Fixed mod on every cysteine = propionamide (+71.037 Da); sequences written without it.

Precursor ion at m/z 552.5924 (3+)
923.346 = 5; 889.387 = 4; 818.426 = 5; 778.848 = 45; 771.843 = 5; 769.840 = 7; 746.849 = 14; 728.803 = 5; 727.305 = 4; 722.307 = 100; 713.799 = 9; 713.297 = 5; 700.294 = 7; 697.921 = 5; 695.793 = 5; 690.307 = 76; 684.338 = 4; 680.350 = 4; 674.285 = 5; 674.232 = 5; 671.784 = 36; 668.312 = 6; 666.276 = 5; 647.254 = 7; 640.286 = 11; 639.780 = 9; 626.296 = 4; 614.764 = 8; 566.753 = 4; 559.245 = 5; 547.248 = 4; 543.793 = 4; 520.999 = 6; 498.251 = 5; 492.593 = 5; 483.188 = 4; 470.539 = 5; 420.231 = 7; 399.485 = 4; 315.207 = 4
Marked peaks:
420.231	y3
559.245	b9-H2O^2
614.764	y9^2
639.780	y10-CH4SO^2
640.286	y10-CH4SO^2 M+1
668.312	y5
671.784	y10^2
690.307	y11-CH4SO^2
713.297	y11-H2O^2
713.799	y11-NH3^2
722.307	y11^2
746.849	y12-CH4SO^2
769.840	y12-H2O^2
778.848	y12^2
Putative peptide: VLTNCRDDM[+15.9949]TCVK (near certain, 99%)
Explained intensity: 73%; Bonds covered: 6 of 12; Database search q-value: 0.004; Order taken from the database: C5-D8, M9-T10, C11-K13

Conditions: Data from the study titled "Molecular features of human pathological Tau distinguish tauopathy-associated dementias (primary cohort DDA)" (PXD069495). The sample derives from Homo sapiens. Sample conditions: material: cerebral cortex; clinical group: Alzheimer disease; extract: sarkosyl-insoluble fraction. The protease used was trypsin. The data come from timsTOF Pro.